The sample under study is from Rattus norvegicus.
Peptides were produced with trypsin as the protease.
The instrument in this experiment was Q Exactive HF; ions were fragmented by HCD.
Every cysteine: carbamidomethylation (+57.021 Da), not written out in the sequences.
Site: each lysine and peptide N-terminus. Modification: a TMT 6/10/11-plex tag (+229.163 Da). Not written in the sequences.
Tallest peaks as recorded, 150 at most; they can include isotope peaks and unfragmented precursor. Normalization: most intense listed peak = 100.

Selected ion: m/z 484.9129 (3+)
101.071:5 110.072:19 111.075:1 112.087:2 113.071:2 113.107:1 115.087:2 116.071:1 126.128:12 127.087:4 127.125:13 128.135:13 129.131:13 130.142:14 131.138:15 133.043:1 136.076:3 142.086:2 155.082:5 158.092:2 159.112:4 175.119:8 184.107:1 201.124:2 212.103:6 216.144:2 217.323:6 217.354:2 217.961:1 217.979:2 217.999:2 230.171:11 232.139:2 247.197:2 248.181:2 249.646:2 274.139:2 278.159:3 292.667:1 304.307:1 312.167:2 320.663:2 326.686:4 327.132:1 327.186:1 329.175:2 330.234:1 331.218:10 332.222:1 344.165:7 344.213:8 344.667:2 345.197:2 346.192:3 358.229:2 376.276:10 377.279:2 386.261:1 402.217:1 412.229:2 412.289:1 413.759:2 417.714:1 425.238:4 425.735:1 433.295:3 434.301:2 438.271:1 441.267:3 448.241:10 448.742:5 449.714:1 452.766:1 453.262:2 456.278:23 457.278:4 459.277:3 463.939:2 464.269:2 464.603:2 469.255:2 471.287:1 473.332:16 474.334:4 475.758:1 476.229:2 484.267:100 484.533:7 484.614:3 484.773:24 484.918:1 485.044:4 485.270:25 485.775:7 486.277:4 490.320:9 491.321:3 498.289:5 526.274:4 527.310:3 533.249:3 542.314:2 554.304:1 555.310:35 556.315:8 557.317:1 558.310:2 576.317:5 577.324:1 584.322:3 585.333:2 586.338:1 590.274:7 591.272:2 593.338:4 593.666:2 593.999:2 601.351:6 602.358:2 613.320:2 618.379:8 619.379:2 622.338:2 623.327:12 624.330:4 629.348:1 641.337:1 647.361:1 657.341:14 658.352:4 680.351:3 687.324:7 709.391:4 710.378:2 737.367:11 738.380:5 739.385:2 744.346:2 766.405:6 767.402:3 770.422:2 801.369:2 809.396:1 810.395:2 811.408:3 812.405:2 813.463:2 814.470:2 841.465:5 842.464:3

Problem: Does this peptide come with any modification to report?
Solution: Yes. What should be reported: oxidation on M13.

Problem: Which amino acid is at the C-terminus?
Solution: Residue: arginine (R).

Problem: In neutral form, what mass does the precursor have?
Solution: M = (m/z − 1.00728) × 3 = 1451.717 Da.

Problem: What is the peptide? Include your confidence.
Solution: GGPGGPGGPGGPM[Oxidation]GR
Confidence: 99%

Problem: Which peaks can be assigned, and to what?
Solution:
b5 555.310
tag reporter 131.138
tag reporter 130.142
tag reporter 129.131
tag reporter 128.135
tag reporter 127.125
y7-CH4SO 623.327
tag reporter 126.128
tag ion 230.171
y9-CH4SO 737.367
b5 13C 556.315
y1 175.119
b2 344.213
y6 590.274
y7++ 344.165
y7 687.324
b8 766.405
internal GPG 212.103
b4 498.289
y6-CH4SO 526.274
b7 709.391
y7-CH4SO 13C 624.330
a5 527.310
b3 441.267
y8-CH4SO 680.351
b8 13C 767.402
y5 533.249
y9 801.369
y7-CH4SO++ 312.167
y6 13C 591.272
y7++ 13C 344.667
y2 232.139
y4 476.229
y4-CH4SO 412.229
imm. R-NH3 112.087
y1-NH3 158.092
y8 744.346
y5-CH4SO 469.255
y10++ 449.714
b5 13C2 557.317
y10-CH4SO++ 417.714